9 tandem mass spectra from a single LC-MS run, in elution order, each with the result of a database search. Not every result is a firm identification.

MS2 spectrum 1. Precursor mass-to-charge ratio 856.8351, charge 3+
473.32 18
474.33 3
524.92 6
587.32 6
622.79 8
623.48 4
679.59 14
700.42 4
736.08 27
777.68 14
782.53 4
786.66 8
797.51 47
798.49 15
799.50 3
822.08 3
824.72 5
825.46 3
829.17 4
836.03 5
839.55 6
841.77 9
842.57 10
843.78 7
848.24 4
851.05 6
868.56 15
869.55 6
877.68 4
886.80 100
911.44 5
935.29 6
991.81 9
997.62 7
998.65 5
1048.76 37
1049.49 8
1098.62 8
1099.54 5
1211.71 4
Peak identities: 473.32 is y2, 474.33 is y2 iso1, 587.32 is y3, 622.79 is b9²⁺, 679.59 is b10²⁺, 700.42 is y4, 736.08 is b11²⁺, 777.68 is b12-H2O²⁺, 782.53 is b5, 786.66 is b12²⁺, 797.51 is y5, 798.49 is y5 iso1, 868.56 is y6, 869.55 is y6 iso1, 886.80 is b14²⁺, 911.44 is b6, 991.81 is b16²⁺, 997.62 is y7, 998.65 is y7 iso1, 1048.76 is b17²⁺, 1098.62 is y8, 1099.54 is y8 iso1, 1211.71 is y9
Best match: (+229.16)-RVAPEEHPVLLTEAPLNPK(+229.16)
Confidence: 99%
Monoisotopic mass: 2567.4841 Da
Explained intensity: 80%
Bonds covered: 11 of 18
Residues the ladder does not order: R1-E5, H7-V9, P18-K19

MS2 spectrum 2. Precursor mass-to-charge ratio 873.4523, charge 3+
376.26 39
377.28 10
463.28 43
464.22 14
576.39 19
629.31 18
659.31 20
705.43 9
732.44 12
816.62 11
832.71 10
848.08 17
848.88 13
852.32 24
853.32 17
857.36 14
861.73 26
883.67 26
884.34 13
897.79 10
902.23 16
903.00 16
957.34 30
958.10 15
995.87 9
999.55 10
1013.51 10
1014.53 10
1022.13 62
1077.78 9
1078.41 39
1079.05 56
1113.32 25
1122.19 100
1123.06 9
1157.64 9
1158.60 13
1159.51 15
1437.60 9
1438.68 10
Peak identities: 376.26 is y1, 377.28 is y1 iso1, 463.28 is y2, 464.22 is y2 iso1, 576.39 is y3, 629.31 is b10-H2O²⁺, 659.31 is b4, 705.43 is y4, 884.34 is b14²⁺, 957.34 is b15²⁺, 1022.13 is b16²⁺, 1078.41 is b17²⁺, 1122.19 is b18²⁺, 1438.68 is b11
Best match: (+229.16)-QTTVSN(+0.98)SQQAYQEAFEISK(+229.16)
Confidence: 50%
Other possibilities: (+229.16)-QTTVSNSQQ(+0.98)AYQEAFEISK(+229.16), 10%; (+229.16)-QTTVSNSQ(+0.98)QAYQEAFEISK(+229.16), 10%; (+229.16)-Q(+0.98)TTVSNSQQAYQEAFEISK(+229.16), 10%

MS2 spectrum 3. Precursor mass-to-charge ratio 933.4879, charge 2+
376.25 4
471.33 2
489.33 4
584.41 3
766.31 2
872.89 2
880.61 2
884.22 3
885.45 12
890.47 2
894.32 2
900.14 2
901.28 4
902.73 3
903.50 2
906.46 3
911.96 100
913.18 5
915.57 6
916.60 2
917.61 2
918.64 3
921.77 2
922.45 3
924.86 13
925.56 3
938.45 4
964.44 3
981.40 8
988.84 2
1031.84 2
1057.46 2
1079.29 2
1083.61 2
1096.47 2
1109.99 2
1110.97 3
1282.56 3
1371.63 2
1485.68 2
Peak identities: 471.33 is b2, 584.41 is b3, 885.45 is b5, 964.44 is y8-NH3, 981.40 is y8, 1057.46 is b7, 1282.56 is y10
Best match: (+229.16)-LQIWDTAGQ(+0.98)ERYR
Confidence: 65%
Other possibilities: (+229.16)-LQIWDTAGQER(+0.98)YR, 15%

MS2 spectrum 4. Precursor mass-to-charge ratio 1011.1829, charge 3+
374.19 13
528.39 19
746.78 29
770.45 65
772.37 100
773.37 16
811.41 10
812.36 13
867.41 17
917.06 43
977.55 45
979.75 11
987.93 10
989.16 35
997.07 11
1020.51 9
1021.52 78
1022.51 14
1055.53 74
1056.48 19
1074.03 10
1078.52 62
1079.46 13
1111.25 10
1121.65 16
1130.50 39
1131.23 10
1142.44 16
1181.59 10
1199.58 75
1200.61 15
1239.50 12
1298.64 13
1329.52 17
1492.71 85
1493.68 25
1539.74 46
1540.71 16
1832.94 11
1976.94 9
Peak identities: 374.19 is b2, 528.39 is y10²⁺, 746.78 is b14²⁺, 770.45 is y16²⁺, 772.37 is y7, 773.37 is y7 iso1, 811.41 is b7, 867.41 is b17²⁺ or y8-H2O, 917.06 is b18²⁺, 977.55 is y20²⁺, 989.16 is b20²⁺, 997.07 is y21-H2O²⁺, 1021.52 is b9, 1022.51 is b9 iso1, 1055.53 is y10, 1056.48 is y10 iso1, 1074.03 is b22²⁺, 1078.52 is b10, 1079.46 is b10 iso1, 1111.25 is y23²⁺, 1121.65 is b23-H2O²⁺, 1130.50 is b23²⁺, 1142.44 is y11, 1181.59 is y12-H2O, 1199.58 is y12, 1200.61 is y12 iso1, 1298.64 is y13, 1329.52 is y28²⁺, 1492.71 is b14, 1493.68 is b14 iso1, 1539.74 is y16, 1540.71 is y16 iso1, 1832.94 is b18, 1976.94 is b20
Best match: (+229.16)-GSP(+15.99)GPP(+15.99)GPIGPP(+15.99)GFP(+15.99)GAVGSP(+15.99)GLP(+15.99)GLQGER
Confidence: 30%

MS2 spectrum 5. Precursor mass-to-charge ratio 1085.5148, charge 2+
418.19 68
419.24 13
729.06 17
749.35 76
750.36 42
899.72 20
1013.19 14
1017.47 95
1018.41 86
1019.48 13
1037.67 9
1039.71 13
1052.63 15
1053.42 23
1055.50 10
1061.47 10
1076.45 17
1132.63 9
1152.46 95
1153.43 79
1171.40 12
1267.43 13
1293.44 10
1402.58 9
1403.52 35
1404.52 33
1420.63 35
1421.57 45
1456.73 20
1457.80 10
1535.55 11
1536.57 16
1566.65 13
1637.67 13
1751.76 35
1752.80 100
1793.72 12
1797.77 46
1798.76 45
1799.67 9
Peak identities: 418.19 is y4, 419.24 is y4 iso1, 749.35 is b5, 750.36 is b5 iso1, 1017.47 is y10, 1076.45 is p-H2O²⁺, 1132.63 is y11, 1267.43 is b10, 1421.57 is y13, 1536.57 is y14, 1566.65 is b12, 1637.67 is b13, 1752.80 is b14, 1793.72 is y17
Best match: (+229.16)-FSGLDQ(+0.98)C(+57.02)DGGWLADGSVR
Confidence: 50%
Other possibilities: (+229.16)-FSGLDQC(+57.02)DGGWLADGSVR picked at isotope +1, 10%

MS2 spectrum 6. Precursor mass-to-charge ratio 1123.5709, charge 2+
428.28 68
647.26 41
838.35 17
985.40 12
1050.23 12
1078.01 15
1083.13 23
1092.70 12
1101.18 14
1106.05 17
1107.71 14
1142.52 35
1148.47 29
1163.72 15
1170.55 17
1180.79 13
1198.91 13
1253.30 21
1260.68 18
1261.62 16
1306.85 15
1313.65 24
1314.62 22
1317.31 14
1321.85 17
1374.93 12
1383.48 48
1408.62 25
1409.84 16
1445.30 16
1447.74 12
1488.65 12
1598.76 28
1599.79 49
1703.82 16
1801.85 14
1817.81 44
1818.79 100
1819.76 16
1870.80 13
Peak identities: 428.28 is y4, 647.26 is b4, 985.40 is y9, 1148.47 is b9, 1261.62 is b10, 1314.62 is y12, 1599.79 is y15, 1703.82 is b14, 1801.85 is b15-NH3, 1818.79 is b15, 1819.76 is b15 iso1
Best match: (+229.16)-AC(+57.02)ADATLSQ(+0.98)ITNNIDPVGR
Confidence: 65%

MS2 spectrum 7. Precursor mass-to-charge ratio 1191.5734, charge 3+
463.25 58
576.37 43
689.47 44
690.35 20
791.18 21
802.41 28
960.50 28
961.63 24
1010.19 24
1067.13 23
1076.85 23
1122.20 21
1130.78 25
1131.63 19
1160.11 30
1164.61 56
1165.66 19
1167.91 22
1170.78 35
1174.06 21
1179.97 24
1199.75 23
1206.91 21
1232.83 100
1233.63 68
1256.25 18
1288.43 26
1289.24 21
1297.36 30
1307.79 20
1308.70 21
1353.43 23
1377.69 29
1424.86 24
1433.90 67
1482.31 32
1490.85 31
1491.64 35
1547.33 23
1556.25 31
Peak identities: 463.25 is y2, 576.37 is y3, 689.47 is y4, 690.35 is y4 iso1, 791.18 is y15²⁺, 802.41 is y5, 960.50 is y7, 1010.19 is y19²⁺, 1076.85 is y29³⁺, 1130.78 is y21²⁺, 1164.61 is y9, 1165.66 is y9 iso1, 1232.83 is y23²⁺, 1308.70 is y11, 1353.43 is y25²⁺, 1490.85 is y27²⁺
Best match: ESESC(+57.02)DC(+57.02)LQGFQLTHSLGGGTGSGM(+15.99)GTLLISK(+229.16)
Confidence: 90%
Monoisotopic mass: 3571.6796 Da
Explained intensity: 45%
Bonds covered: 14 of 31
Residues the ladder does not order: E1-E3, S4-C5, D6-C7, L8-Q9, G10-F11, Q12-L13, T14-L17, G18-T21, G22-S23, G24-M25, G26-T27, S31-K32

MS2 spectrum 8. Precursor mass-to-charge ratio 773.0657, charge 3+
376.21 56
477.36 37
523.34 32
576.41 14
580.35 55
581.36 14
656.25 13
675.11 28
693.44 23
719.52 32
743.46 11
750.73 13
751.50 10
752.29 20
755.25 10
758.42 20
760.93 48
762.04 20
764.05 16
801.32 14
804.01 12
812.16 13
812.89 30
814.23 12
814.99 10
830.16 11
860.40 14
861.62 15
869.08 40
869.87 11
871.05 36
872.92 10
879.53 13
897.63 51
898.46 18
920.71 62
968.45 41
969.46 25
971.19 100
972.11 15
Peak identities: 376.21 is y1, 523.34 is y2, 580.35 is y3, 581.36 is y3 iso1, 675.11 is y10²⁺, 693.44 is y4, 719.52 is b10²⁺, 869.08 is b13²⁺, 879.53 is y6, 897.63 is b14²⁺, 968.45 is b6, 969.46 is b6 iso1, 971.19 is b15²⁺
Best match: (+229.16)-ALYDFEPENEGELGFK(+229.16) picked at isotope +1
Confidence: 90%
Monoisotopic mass: 2315.1727 Da
Explained intensity: 50%
Bonds covered: 6 of 15
Residues the ladder does not order: A1-E6, P7-E10, G11-E12

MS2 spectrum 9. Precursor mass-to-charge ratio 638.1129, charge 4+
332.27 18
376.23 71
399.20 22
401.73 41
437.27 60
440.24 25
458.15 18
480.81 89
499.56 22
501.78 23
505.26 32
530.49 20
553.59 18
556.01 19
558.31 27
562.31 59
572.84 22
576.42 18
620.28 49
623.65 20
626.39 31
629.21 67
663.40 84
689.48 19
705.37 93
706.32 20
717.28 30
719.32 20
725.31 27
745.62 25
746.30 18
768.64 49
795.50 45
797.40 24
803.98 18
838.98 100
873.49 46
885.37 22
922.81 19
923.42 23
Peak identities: 332.27 is y4²⁺, 376.23 is y1, 437.27 is y6²⁺ or b7²⁺, 440.24 is b2, 480.81 is y7²⁺, 505.26 is y2, 530.49 is y8²⁺, 562.31 is y3, 663.40 is y4, 689.48 is b11²⁺, 705.37 is b5, 706.32 is b5 iso1, 795.50 is b13²⁺, 838.98 is y13²⁺ or b14²⁺, 873.49 is y6 or b7, 923.42 is y15²⁺
Best match: (+229.16)-PLPPAPAPDEYLVSPITGEK(+229.16)
Confidence: 99%
Monoisotopic mass: 2548.4194 Da
Explained intensity: 55%
Bonds covered: 9 of 19
Residues the ladder does not order: P1-L2, P3-A5, P6-Y11, S14-I16

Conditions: The specimen is from Homo sapiens. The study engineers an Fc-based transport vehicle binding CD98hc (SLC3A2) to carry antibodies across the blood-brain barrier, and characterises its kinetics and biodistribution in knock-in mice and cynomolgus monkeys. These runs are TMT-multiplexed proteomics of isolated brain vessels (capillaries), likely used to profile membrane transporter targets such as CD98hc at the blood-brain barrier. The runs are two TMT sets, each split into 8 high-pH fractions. Brain capillaries lysed in DDM buffer, sonicated, reduced/alkylated, TCA-precipitated, LysC/trypsin digested, TMT 10-plex labelled, pooled, high-pH reversed-phase fractionated into 8 fractions; LC-MS2/MS3 on Orbitrap Fusion. The proteins had been digested by trypsin. Instrument: Orbitrap Fusion; fragmentation: CID. The fragment scans are low resolution (about ±0.5 m/z).